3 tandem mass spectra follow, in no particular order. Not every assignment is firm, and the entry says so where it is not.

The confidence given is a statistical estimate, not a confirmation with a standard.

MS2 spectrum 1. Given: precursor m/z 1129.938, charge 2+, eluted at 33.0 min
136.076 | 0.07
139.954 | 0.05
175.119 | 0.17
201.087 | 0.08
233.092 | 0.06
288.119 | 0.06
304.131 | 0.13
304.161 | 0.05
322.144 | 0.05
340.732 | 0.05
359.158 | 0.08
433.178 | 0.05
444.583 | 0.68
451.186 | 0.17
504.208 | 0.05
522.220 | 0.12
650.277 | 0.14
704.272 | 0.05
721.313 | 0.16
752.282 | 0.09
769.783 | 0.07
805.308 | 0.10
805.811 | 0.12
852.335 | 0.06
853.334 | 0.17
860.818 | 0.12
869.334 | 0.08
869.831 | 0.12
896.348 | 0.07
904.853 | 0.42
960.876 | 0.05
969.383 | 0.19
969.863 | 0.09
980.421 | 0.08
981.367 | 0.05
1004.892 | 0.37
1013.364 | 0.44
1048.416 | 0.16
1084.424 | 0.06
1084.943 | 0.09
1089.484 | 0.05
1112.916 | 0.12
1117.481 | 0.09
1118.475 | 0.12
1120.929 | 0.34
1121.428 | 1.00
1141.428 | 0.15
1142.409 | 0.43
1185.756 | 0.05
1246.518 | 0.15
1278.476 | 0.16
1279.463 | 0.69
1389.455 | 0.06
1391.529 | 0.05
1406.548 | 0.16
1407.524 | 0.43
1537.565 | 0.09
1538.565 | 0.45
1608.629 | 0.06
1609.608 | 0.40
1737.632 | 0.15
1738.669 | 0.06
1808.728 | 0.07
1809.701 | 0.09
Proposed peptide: YSAEAQAMQHQ[+0.9840]C[+57.0215]TC[+57.0215]C[+57.0215]QER
Est. probability: 0.98
Monoisotopic mass: 2257.8609 Da
What each peak is: {"175.119": "y1", "304.161": "y2", "752.282": "y5", "853.334": "y6", "1013.364": "y7", "1142.409": "y8", "1279.463": "y9", "1407.524": "y10", "704.272": "y10²⁺", "1538.565": "y11", "769.783": "y11²⁺", "1609.608": "y12", "805.308": "y12²⁺", "1737.632": "y13", "869.334": "y13²⁺", "1808.728": "y14", "904.853": "y14²⁺", "969.383": "y15²⁺", "1004.892": "y16²⁺", "1048.416": "y17²⁺", "322.144": "b3", "451.186": "b4", "522.220": "b5", "650.277": "b6", "721.313": "b7", "980.421": "b9", "1117.481": "b10", "1246.518": "b11", "1406.548": "b12", "860.818": "y13-NH3²⁺", "896.348": "y14-NH3²⁺", "960.876": "y15-NH3²⁺", "233.092": "b2-H2O", "304.131": "b3-H2O", "433.178": "b4-H2O", "504.208": "b5-H2O", "969.863": "b16-NH3²⁺", "1089.484": "a10", "1120.929": "parent-H2O²⁺", "1121.428": "parent-NH3²⁺", "201.087": "int AE", "288.119": "int SAE", "359.158": "int SAEA", "136.076": "immonium Y", "805.811": "y12²⁺+i", "869.831": "y13²⁺+i"}

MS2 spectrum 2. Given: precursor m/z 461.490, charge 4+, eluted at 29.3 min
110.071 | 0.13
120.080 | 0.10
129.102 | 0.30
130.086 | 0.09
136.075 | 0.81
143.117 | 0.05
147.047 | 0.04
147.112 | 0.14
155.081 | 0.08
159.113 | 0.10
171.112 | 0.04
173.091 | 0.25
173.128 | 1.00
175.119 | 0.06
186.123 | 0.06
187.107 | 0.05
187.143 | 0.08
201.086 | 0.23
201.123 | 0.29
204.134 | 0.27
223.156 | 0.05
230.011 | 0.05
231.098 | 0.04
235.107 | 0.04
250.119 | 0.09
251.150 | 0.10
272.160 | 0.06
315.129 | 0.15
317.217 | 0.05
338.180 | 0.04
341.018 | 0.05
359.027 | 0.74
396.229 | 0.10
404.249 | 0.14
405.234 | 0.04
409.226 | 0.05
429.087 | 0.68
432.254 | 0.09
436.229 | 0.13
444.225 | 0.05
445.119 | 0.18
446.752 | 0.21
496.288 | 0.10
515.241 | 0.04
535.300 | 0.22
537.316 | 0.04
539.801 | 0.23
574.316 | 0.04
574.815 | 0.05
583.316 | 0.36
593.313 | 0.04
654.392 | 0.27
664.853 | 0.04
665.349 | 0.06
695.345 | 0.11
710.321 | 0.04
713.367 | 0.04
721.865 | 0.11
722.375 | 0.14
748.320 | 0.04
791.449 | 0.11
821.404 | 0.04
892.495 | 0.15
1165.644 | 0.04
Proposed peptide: TVAQNYSSVTHLHSIGK isolated at M+1
Est. probability: 0.30
Also possible: TVAQN[+0.9840]YSSVTHLHSIGK, 0.30; TVAQ[+0.9840]NYSSVTHLHSIGK, 0.25
What each peak is, assuming the first: {"147.112": "y1", "204.134": "y2", "317.217": "y3", "159.113": "y3²⁺", "404.249": "y4", "654.392": "y6", "791.449": "y7", "396.229": "y7²⁺", "892.495": "y8", "446.752": "y8²⁺", "496.288": "y9²⁺", "539.801": "y10²⁺", "583.316": "y11²⁺", "664.853": "y12²⁺", "721.865": "y13²⁺", "201.123": "b2", "272.160": "b3", "129.102": "y1-H2O", "130.086": "y1-NH3", "186.123": "y2-H2O", "187.107": "y2-NH3", "574.316": "y11-H2O²⁺", "173.128": "a2", "143.117": "int VA-CO", "171.112": "int VA", "223.156": "int HL-CO", "251.150": "int HL", "338.180": "int VTH", "110.071": "immonium H", "136.075": "immonium Y", "574.815": "y11-H2O²⁺+i"}

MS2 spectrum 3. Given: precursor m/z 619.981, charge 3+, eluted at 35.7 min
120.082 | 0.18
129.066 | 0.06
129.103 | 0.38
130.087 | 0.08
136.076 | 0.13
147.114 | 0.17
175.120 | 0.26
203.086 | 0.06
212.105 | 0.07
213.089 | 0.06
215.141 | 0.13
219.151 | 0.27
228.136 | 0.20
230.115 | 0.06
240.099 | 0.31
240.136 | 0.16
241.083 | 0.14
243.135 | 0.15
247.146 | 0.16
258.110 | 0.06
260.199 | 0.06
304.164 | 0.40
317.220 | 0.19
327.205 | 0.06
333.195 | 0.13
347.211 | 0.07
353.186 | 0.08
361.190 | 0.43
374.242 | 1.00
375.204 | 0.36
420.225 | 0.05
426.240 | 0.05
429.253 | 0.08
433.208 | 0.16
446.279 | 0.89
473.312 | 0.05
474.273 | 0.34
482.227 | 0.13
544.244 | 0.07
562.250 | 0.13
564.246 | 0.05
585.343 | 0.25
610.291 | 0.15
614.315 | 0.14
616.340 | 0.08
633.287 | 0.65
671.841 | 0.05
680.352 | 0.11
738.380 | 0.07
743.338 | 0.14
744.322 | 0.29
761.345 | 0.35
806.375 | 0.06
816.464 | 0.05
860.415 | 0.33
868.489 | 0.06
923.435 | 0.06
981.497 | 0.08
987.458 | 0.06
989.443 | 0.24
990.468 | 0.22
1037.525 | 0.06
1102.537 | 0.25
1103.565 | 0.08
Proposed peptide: QEIEQKLEVQAEEER
Est. probability: 0.99
Monoisotopic mass: 1856.9116 Da
What each peak is: {"175.120": "y1", "304.164": "y2", "433.208": "y3", "562.250": "y4", "633.287": "y5", "761.345": "y6", "860.415": "y7", "1102.537": "y9", "258.110": "b2", "544.244": "y4-H2O", "743.338": "y6-H2O", "744.322": "y6-NH3", "240.099": "b2-H2O", "241.083": "b2-NH3", "353.186": "b3-H2O", "482.227": "b4-H2O", "610.291": "b5-H2O", "738.380": "b6-H2O", "426.240": "b7-H2O²⁺", "981.497": "b8-NH3", "230.115": "a2"}

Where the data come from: Sample species: Homo sapiens. Protein cleavage by trypsin. Ion dissociation was performed by HCD.